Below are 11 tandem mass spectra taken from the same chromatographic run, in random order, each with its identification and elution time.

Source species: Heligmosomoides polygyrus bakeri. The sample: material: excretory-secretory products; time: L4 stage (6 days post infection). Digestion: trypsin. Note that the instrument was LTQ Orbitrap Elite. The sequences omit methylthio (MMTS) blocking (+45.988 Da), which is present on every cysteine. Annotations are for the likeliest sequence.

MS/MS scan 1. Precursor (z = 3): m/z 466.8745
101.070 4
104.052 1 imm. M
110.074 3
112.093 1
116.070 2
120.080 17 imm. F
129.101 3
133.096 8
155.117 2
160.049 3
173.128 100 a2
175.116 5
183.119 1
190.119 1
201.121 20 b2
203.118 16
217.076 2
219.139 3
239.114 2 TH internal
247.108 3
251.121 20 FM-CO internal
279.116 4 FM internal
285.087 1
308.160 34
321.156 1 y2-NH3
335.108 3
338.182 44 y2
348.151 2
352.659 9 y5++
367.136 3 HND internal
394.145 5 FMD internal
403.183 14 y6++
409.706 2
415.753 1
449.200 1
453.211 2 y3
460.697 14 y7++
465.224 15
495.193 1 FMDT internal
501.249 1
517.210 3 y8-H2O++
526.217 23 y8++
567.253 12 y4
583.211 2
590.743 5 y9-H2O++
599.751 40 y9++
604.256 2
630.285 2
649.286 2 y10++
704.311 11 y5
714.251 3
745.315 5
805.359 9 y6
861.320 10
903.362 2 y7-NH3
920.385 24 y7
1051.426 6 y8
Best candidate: TVFMDTHNDYR, very strong
Retention time: 59.2 min

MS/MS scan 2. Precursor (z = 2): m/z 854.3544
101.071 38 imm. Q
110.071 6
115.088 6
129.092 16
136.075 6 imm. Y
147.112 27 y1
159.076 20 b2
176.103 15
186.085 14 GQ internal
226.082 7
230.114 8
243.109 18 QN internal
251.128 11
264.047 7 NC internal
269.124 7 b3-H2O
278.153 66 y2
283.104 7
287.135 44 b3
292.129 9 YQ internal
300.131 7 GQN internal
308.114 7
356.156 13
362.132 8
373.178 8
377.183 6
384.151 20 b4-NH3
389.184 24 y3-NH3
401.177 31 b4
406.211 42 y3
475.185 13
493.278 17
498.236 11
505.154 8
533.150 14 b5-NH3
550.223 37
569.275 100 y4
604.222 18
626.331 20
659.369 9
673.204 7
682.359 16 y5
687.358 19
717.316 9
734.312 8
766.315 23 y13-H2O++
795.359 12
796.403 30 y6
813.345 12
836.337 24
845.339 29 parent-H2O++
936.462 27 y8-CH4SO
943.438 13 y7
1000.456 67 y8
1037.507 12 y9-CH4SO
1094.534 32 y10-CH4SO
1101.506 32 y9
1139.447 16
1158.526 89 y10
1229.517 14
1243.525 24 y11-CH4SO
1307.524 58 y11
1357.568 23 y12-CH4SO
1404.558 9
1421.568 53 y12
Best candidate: TGQNCGTGM(+15.99)NIYQMK, very strong
Retention time: 69.5 min

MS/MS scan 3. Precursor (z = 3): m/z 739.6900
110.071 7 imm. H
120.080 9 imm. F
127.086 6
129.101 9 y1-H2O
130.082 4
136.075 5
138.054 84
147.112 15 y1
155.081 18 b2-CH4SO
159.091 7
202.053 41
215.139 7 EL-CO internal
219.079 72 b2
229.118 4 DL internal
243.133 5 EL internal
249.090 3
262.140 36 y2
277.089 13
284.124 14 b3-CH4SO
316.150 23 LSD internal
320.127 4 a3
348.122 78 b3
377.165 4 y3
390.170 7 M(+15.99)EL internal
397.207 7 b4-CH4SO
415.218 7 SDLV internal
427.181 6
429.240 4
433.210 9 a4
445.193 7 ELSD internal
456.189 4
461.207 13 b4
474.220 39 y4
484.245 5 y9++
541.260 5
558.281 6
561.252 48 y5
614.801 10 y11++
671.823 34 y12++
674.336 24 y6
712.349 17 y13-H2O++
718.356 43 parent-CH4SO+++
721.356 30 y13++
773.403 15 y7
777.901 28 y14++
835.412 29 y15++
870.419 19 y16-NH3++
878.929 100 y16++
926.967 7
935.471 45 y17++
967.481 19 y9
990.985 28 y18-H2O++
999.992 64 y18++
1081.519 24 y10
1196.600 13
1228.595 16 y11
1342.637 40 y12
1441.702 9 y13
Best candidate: AM(+15.99)ELSDLVNFNGHVISPDDK, very strong
Retention time: 108.8 min

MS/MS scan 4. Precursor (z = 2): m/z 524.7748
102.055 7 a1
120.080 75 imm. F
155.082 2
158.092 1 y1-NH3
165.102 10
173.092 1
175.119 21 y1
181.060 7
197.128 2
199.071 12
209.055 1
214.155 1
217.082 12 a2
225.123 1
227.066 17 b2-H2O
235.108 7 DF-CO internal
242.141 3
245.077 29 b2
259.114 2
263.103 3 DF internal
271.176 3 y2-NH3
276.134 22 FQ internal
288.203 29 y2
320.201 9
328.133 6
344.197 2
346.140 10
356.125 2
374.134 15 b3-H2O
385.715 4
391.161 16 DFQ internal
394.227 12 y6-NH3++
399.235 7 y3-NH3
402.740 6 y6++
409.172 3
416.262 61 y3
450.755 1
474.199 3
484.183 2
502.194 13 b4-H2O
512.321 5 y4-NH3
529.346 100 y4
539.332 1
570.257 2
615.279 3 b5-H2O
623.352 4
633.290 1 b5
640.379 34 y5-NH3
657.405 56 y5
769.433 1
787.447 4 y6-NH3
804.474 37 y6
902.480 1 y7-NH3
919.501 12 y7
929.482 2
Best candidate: EDFQLQLR, very strong
Retention time: 88.3 min

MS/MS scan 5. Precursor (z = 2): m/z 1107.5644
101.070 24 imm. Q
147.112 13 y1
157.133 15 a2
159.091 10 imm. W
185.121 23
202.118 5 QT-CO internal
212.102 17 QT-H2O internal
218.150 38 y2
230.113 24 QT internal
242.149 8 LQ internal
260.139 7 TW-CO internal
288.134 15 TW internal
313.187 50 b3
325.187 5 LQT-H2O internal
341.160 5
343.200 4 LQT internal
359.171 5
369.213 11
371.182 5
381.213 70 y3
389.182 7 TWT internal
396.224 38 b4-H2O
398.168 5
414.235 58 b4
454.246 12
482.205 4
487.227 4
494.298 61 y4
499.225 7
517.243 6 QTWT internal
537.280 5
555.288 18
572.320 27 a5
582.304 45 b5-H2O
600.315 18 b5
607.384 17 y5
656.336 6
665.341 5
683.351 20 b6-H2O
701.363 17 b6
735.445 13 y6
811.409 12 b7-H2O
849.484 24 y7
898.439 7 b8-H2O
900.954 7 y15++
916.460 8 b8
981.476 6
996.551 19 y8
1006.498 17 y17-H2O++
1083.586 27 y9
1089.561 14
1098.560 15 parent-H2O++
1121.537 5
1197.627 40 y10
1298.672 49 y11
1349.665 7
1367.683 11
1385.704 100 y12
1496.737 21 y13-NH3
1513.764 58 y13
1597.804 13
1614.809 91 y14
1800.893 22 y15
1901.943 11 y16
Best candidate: ALQTWTQSTNSFNQILYAK, very strong
Retention time: 124.6 min

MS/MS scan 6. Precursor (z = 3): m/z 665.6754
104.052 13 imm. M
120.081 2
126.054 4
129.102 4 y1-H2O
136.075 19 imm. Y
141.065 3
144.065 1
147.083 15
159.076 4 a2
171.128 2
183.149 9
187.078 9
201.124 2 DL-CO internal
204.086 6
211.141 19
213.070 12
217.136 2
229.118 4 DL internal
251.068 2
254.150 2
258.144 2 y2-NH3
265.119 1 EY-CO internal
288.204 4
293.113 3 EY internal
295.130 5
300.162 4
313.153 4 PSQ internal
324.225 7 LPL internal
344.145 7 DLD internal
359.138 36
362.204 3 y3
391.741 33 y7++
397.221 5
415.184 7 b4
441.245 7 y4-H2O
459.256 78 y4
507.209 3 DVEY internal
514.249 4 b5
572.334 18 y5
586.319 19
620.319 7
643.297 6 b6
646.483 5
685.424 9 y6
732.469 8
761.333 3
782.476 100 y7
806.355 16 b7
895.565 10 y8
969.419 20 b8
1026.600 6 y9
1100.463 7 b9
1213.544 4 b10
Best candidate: ADLDVEYYMLPLIPSQK, very strong
Retention time: 145.5 min

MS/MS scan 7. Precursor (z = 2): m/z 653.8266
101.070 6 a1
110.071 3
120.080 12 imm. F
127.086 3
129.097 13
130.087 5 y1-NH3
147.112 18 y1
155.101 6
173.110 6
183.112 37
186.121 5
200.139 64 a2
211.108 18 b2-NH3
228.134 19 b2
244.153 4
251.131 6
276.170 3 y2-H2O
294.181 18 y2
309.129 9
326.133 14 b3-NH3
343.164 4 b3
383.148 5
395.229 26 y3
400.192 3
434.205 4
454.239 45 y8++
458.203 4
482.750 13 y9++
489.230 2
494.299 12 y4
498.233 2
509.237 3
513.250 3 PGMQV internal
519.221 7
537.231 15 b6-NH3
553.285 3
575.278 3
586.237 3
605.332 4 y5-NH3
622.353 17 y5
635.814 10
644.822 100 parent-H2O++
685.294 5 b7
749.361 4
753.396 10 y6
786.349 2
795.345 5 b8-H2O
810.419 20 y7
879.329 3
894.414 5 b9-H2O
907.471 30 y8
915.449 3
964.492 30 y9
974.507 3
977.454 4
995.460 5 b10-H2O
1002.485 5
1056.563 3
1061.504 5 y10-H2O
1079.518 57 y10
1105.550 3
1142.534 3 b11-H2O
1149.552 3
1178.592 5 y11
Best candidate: QVDGPGMQVTFK, very strong
Retention time: 81.1 min

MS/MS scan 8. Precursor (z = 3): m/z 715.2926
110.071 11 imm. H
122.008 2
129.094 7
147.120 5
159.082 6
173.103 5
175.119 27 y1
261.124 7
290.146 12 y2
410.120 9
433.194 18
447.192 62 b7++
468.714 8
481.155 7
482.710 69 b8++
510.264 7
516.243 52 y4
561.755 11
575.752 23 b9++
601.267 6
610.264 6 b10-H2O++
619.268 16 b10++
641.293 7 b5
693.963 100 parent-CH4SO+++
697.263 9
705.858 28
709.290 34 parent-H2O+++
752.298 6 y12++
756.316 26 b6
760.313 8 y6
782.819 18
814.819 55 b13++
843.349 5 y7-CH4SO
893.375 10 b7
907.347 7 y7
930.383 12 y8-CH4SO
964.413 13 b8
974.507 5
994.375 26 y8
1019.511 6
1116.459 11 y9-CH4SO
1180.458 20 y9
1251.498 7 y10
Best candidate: REEPEDHAWSM(+15.99)EDPEDR, very strong
Retention time: 48.4 min

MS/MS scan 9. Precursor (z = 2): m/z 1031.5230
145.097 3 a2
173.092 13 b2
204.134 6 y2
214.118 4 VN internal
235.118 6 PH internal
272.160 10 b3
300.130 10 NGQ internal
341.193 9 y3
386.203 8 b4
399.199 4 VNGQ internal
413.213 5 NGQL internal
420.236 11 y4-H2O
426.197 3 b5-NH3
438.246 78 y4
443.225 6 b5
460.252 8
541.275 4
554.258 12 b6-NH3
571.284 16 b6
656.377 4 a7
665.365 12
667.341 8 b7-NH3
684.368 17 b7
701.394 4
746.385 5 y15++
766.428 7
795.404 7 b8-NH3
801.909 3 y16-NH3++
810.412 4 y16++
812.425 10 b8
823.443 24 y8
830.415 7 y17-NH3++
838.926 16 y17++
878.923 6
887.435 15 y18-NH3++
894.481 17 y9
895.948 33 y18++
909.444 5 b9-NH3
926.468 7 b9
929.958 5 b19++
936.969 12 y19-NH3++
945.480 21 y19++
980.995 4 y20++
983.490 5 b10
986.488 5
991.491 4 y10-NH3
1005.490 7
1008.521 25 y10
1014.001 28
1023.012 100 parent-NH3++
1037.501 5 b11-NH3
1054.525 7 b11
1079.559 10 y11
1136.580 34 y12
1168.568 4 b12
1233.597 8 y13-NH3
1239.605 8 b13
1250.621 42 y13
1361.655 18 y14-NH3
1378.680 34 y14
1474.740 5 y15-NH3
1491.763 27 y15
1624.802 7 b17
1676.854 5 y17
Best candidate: TAVNGQLQNGANAGTNLPHGK, very strong
Retention time: 51.6 min

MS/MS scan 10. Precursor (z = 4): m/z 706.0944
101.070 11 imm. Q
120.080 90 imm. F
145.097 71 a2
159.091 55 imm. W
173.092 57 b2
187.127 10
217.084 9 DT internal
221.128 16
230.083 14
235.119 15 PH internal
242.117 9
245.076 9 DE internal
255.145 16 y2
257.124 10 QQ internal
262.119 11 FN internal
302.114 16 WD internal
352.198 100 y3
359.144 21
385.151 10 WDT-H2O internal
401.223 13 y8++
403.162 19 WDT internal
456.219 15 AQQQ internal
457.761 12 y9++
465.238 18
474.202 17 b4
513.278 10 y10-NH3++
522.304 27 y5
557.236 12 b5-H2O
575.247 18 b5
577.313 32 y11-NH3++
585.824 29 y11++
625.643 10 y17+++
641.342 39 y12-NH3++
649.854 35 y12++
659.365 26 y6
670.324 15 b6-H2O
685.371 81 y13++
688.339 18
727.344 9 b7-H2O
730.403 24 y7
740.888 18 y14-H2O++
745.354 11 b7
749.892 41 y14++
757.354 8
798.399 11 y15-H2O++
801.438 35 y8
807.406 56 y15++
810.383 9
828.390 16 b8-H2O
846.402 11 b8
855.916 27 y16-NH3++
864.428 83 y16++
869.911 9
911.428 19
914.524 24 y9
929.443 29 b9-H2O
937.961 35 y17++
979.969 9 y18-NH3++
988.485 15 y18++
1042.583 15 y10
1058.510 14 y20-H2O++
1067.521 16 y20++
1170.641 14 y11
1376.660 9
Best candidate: TAWDTLGTTFNDEAQQQLAAHGLPHV, very strong
Retention time: 141.8 min

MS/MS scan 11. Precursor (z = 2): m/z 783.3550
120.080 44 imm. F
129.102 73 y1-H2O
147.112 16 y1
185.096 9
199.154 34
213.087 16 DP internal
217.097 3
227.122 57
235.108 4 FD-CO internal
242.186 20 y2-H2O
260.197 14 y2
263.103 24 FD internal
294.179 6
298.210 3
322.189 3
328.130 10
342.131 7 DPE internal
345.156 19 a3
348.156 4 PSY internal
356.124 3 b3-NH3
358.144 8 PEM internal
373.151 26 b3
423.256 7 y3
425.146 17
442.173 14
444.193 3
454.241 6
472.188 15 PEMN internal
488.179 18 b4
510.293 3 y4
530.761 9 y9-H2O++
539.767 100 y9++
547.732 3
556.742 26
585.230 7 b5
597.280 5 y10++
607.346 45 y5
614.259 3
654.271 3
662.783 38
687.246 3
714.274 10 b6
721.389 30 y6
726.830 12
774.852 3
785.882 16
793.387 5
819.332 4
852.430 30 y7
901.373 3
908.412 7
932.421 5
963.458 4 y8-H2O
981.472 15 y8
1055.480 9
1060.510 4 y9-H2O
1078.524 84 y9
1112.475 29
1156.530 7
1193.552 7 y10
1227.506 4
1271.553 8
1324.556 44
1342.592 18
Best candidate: (-17.03)-QNFDPEMNPSYLK, strong
Retention time: 105.4 min